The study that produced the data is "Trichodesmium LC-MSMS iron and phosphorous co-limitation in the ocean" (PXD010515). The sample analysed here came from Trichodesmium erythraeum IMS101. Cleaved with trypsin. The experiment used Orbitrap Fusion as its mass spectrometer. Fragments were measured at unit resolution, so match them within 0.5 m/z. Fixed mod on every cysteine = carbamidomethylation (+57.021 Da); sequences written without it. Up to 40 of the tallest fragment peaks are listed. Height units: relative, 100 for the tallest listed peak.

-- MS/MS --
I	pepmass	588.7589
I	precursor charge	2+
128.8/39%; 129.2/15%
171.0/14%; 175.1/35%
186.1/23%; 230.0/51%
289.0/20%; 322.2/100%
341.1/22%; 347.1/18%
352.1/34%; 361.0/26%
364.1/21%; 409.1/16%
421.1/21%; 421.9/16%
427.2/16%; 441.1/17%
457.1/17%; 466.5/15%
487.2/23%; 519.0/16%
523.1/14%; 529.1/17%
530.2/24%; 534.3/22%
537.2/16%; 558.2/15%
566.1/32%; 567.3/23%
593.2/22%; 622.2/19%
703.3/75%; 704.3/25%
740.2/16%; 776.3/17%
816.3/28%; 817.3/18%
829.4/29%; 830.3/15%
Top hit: NDMLHEDFR, 0.99
Elemental formula: C49H73N15O17S; Theoretical neutral mass: 1175.5030 Da; Precursor mass error: +0.2 ppm; Matched intensity: 48%; Bonds covered: 7 of 8; Protein: Glycosyl transferase, family 2 (Tery_3434, Q10YZ7); Protein positions: 177-185; Neutral mass: 1175.503 Da; Order taken from the database: N1-D2
Peak annotations:
175.1  y1
230.0  b2
322.2  y2
352.1  y5++
361.0  b3
457.1  b4-NH3
566.1  y4
593.2  b5-H2O
703.3  y5
704.3  y5 isotope
740.2  b6
816.3  y6
817.3  y6 isotope